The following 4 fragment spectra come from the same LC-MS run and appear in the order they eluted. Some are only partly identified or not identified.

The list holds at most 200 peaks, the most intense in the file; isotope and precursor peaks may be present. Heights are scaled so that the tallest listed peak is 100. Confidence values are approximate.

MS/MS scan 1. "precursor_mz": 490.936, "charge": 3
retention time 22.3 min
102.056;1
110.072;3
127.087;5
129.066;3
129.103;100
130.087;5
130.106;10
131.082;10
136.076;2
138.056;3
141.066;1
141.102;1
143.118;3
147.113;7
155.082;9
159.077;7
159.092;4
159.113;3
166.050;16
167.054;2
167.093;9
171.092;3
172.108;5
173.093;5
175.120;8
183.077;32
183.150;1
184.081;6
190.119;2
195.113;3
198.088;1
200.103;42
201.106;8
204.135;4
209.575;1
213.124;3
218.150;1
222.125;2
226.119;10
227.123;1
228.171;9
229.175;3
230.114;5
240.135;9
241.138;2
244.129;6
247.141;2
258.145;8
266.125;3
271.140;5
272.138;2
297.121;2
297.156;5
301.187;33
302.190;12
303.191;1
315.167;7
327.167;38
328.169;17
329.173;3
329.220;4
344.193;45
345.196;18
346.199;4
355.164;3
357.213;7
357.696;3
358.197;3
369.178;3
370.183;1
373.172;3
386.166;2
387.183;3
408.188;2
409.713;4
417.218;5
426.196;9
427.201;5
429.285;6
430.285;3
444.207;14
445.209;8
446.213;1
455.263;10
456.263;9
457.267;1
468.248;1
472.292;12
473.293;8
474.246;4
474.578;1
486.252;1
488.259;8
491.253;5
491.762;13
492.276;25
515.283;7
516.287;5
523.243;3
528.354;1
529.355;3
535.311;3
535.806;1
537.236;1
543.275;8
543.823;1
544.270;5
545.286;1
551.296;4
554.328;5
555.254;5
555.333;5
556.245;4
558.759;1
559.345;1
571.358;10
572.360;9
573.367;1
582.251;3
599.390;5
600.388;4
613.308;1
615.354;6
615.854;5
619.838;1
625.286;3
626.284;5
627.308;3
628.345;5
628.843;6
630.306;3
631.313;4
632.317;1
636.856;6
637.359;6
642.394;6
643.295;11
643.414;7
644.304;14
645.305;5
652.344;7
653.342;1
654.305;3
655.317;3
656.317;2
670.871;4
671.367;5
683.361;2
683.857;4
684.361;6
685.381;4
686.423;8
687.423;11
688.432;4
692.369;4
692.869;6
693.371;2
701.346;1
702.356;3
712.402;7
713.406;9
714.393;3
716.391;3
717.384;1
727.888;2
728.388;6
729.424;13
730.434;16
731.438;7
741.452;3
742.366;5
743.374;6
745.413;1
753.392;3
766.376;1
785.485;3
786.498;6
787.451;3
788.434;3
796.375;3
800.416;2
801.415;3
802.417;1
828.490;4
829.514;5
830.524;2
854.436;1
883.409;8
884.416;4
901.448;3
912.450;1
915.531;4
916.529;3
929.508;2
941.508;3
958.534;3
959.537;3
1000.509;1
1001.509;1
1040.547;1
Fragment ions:
y1 +K	147.113
y2 +G	204.135
y3 +P	301.187
y4 +K[Carbamyl]	472.292
y5 +V	571.358
y6 +A	642.394
y7 +S	729.424
y8 +V	828.490
b2 +AQ	200.103
b3 +A	271.140
b4 +D	386.166
b7 +KEV	742.366
y1-H2O	129.103
y1-NH3	130.087
y4-NH3	455.263
y5-NH3	554.328
y7-NH3	712.402
b2-NH3	183.077
b6-H2O	625.286
b6-NH3	626.284
b9-NH3	883.409
a2	172.108
int(VSA-H2O)	240.135
int(VSA)	258.145
int(ADK)	315.167
int(DKE-H2O)	355.164
int(KEV)	357.213
int(DKE)	373.172
int(ADKE)	444.207
imm(E)	102.056
y1-H2O 13C	130.106
b2-NH3 13C	184.081
b2 13C	201.106
int(VSA-H2O) 13C	241.138
y3 13C	302.190
y3 13C2	303.191
int(ADKE) 13C	445.209
int(ADKE) 13C2	446.213
y4 13C	473.293
b9-NH3 13C	884.416
Assignment: AQADKEVSAVK[Carbamyl]PGK
Estimated probability: 85%
Other possibilities: none
Neutral mass: 1469.786 Da
Residues the ladder does not order: A1-Q2, K5-E6

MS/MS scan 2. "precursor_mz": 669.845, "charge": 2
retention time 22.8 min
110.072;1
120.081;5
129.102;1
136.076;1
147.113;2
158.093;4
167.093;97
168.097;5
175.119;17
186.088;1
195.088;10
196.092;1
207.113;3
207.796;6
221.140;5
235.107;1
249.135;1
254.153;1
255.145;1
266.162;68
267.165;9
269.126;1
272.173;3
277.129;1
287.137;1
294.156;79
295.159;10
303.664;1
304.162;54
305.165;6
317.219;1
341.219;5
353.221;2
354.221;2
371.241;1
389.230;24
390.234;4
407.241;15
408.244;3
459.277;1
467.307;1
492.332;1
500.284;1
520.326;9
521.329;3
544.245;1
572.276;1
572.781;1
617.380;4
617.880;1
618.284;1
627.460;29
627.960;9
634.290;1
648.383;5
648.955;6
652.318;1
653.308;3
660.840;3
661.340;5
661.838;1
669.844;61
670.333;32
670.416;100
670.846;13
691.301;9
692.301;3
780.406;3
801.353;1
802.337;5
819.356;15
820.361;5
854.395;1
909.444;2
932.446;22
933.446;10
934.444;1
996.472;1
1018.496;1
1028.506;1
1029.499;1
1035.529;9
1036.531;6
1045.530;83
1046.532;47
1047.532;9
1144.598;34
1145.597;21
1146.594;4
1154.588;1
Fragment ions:
y1 +R	175.119
y2 +E	304.162
y6	691.301
y7 +Q	819.356
y8 +I	932.446
y9 +L	1045.530
y10 +V	1144.598
b2 +H[Carbamidomethyl]V	294.156
b3 +L	407.241
b4 +I	520.326
b5 +Q	648.383
b9	1035.529
y1-NH3	158.093
y2-NH3	287.137
y7-H2O	801.353
y7-NH3	802.337
y9-NH3	1028.506
b3-H2O	389.230
b9-NH3	1018.496
a1	167.093
a2	266.162
a4	492.332
parent-H2O++	660.840
parent++	669.844
int(QG)	186.088
imm(H)	110.072
a1 13C	168.097
a2 13C	267.165
b2 13C	295.159
y2 13C	305.165
b3-H2O 13C	390.234
b3 13C	408.244
b4 13C	521.329
y6 13C	692.301
y7 13C	820.361
y8 13C	933.446
y8 13C2	934.444
b9 13C	1036.531
y9 13C	1046.532
y9 13C2	1047.532
y10 13C	1145.597
y10 13C2	1146.594
Assignment: H[Carbamidomethyl]VLIQGNTDER
Estimated probability: 80%
Other possibilities: [Carbamidomethyl]-HVLIQGNTDER (confidence 10%)
Neutral mass: 1337.675 Da

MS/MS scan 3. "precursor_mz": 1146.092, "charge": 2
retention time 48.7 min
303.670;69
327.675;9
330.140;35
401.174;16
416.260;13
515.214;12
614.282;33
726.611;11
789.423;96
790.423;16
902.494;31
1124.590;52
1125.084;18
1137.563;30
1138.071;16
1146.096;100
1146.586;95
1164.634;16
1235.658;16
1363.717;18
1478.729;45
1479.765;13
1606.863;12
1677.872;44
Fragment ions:
y3 +QLR	416.260
y6 +PFE	789.423
y7 +I	902.494
y9 +YV	1164.634
y10 +A	1235.658
y11 +Q	1363.717
y12 +D	1478.729
y13 +K	1606.863
y14 +A	1677.872
b3 +[Carbamyl]-TNA	330.140
b4 +A	401.174
b5 +N	515.214
b6 +V	614.282
parent-NH3++	1137.563
y6 13C	790.423
parent-NH3++ 13C	1138.071
Assignment: [Carbamyl]-TNAANVAKDQAYVIPFEQLR
Estimated probability: 90%
Other possibilities: none
Neutral mass: 2290.169 Da
Residues the ladder does not order: T1-A3, Y12-V13, P15-E17, Q18-R20

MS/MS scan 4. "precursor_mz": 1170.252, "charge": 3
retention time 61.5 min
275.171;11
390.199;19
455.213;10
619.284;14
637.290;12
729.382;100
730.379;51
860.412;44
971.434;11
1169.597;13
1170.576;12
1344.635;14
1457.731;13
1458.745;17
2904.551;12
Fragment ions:
y2 +QK	275.171
y3 +D	390.199
y6 +PLE	729.382
y7 +M	860.412
y11	1344.635
y12 +I	1457.731
y8-NH3	971.434
int(PLED)	455.213
y6 13C	730.379
y12 13C	1458.745
Assignment: VLSANGFYDFVTPFYQTVIDLQQMPLEDQK isolated at M+2
Estimated probability: 45%
Other possibilities: VLSAN[Deamidated]GFYDFVTPFYQTVIDLQQMPLEDQK isolated at M+1 (confidence 15%)
Neutral mass: 3507.734 Da (M+2 peak)

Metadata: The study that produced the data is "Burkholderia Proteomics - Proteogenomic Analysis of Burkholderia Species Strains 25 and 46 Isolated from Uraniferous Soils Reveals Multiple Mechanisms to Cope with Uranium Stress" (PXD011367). Organism(s): Burkholderia sp. H5.7(2011). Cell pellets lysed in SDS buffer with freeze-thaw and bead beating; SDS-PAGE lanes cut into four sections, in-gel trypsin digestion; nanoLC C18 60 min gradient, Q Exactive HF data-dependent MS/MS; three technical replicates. Sample details: strain: SRS-46; genome: SAMN08567954; material: cells; treatment: untreated (no uranium); dose: 0 µM uranium; time: 1 day; medium: 4 M medium with 0.04% yeast extract. enzyme=trypsin.